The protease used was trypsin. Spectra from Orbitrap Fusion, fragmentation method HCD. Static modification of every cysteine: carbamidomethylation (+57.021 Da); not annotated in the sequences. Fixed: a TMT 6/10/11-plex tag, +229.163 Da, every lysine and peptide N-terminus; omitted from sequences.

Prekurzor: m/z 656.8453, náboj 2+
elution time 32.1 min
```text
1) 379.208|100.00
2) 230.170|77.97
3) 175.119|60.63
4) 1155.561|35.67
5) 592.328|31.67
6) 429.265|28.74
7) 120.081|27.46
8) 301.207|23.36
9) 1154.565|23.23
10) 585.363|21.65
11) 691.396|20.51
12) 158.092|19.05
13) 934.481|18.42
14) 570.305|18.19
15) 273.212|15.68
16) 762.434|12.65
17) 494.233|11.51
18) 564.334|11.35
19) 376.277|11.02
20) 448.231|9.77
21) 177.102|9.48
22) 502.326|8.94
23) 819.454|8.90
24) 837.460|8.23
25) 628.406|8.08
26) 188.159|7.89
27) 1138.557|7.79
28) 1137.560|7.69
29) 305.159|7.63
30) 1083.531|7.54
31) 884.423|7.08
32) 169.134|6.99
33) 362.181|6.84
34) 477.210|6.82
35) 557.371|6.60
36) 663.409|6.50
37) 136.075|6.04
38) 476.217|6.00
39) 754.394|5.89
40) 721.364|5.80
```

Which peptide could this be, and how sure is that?
AQYVAGN(+0.98)GFR, confident

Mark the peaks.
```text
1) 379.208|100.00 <y3>
2) 230.170|77.97 <intact tag>
3) 175.119|60.63 <y1>
4) 1155.561|35.67 <?>
5) 592.328|31.67 <b3>
6) 429.265|28.74 <b2>
7) 120.081|27.46 <imm(F)>
8) 301.207|23.36 <b1>
9) 1154.565|23.23 <?>
10) 585.363|21.65 <?>
11) 691.396|20.51 <b4>
12) 158.092|19.05 <y1-NH3>
13) 934.481|18.42 <b7>
14) 570.305|18.19 <?>
15) 273.212|15.68 <a1>
16) 762.434|12.65 <b5>
17) 494.233|11.51 <y4>
18) 564.334|11.35 <a3>
19) 376.277|11.02 <?>
20) 448.231|9.77 <?>
21) 177.102|9.48 <?>
22) 502.326|8.94 <?>
23) 819.454|8.90 <b6>
24) 837.460|8.23 <?>
25) 628.406|8.08 <?>
26) 188.159|7.89 <?>
27) 1138.557|7.79 <?>
28) 1137.560|7.69 <?>
29) 305.159|7.63 <y2-NH3>
30) 1083.531|7.54 <?>
31) 884.423|7.08 <y8>
32) 169.134|6.99 <?>
33) 362.181|6.84 <y3-NH3>
34) 477.210|6.82 <y4-NH3>
35) 557.371|6.60 <?>
36) 663.409|6.50 <?>
37) 136.075|6.04 <imm(Y)>
38) 476.217|6.00 <?>
39) 754.394|5.89 <?>
40) 721.364|5.80 <y7>
```

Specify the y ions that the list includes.
y1, y3, y4, y7 and y8.

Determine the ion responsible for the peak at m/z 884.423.
The signal at m/z 884.423 is annotated y8: the last 8 residues (YVAGNGFR), charge 1+.

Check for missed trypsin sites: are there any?
Zero.